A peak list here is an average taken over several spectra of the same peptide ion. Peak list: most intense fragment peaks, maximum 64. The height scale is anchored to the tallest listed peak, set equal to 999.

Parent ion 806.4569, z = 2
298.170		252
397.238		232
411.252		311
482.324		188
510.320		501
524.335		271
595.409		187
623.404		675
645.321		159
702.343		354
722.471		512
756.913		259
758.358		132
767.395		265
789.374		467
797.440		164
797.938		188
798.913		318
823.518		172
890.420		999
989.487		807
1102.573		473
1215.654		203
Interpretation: VPTVLLVTSGGQQQGK
Probability: 0.99
Molecular formula: C70H122N20O23; Theoretical neutral mass: 1610.8992 Da; Intensity explained: 91%; Bond coverage: 9 of 15
Marked peaks:
| m/z | ion |
|---|---|
| 645.32 | y_6 |
| 702.34 | y_7 |
| 789.37 | y_8 |
| 890.42 | y_9 |
| 989.49 | y_10 |
| 1102.57 | y_11 |
| 1215.65 | y_12 |
| 756.91 | y_15 2+ |
| 298.17 | b_3 |
| 397.24 | b_4 |
| 510.32 | b_5 |
| 623.40 | b_6 |
| 722.47 | b_7 |
| 823.52 | b_8 |
| 482.32 | a_5 |
| 595.41 | a_6 |
| 797.44 | precursor-H2O 2+ |
| 797.94 | precursor-NH3 2+ |
| 411.25 | PTVL internal |
| 524.34 | PTVLL internal |

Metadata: Source organism: Zea mays. Fragmented by CID.